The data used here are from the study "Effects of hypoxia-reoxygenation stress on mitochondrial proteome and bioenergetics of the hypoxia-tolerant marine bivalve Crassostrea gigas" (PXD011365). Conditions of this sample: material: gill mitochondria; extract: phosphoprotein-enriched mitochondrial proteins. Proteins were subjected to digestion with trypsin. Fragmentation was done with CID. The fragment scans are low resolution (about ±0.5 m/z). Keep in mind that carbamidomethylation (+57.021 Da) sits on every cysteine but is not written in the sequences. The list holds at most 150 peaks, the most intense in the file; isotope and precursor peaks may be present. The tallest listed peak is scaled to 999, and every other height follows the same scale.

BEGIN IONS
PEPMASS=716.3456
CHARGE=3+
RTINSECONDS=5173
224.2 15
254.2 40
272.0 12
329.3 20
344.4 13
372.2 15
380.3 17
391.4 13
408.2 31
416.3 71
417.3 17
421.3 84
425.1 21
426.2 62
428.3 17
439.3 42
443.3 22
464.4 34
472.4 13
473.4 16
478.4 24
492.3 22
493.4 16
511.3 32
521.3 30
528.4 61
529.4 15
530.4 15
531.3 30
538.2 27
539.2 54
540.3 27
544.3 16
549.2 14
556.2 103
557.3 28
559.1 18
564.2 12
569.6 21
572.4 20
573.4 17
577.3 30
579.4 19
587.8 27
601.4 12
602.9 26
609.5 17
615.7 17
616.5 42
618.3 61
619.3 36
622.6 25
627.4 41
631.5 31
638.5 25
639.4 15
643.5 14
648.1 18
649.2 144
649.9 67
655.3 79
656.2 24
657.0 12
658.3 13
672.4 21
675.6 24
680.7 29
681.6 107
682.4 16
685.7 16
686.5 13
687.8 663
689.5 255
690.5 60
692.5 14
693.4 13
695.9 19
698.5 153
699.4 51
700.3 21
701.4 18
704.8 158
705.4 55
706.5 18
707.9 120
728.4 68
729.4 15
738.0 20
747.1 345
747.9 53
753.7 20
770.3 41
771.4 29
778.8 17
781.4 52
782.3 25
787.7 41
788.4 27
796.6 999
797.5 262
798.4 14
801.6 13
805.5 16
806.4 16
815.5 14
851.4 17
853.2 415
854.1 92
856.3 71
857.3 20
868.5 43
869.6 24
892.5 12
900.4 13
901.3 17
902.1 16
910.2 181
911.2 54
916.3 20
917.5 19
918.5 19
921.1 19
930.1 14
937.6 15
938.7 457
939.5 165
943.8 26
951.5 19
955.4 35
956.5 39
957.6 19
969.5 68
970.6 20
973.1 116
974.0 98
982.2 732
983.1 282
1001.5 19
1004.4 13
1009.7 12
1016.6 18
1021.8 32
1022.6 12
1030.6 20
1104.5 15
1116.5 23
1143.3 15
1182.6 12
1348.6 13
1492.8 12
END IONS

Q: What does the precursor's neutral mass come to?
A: In daltons, 2146.015, from (m/z − 1.00728) × 3.

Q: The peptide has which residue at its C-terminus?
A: K = lysine.

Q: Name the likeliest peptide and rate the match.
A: SPSGNIVDFSSTSSYSDLRK (prob. 99%)

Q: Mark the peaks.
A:
y3: 416.3
y4: 531.3
y5: 618.3
y6: 781.4
y7: 868.5
y8: 955.4
y12 2+: 689.5
y13 2+: 747.1
y14 2+: 796.6
y15 2+: 853.2
y16 2+: 910.2
y17 2+: 938.7
y18 2+: 982.2
y19 3+: 687.8
b4: 329.3
b5: 443.3
b6: 556.2
b7: 655.3
b8: 770.3
y18-H2O 2+: 973.1
y18-H2O 3+: 649.2
b3-H2O: 254.2
b5-H2O: 425.1
b6-NH3: 539.2
y3 isotope: 417.3
b6 isotope: 557.3
b7 isotope: 656.2
y6 isotope: 782.3
y7 isotope: 869.6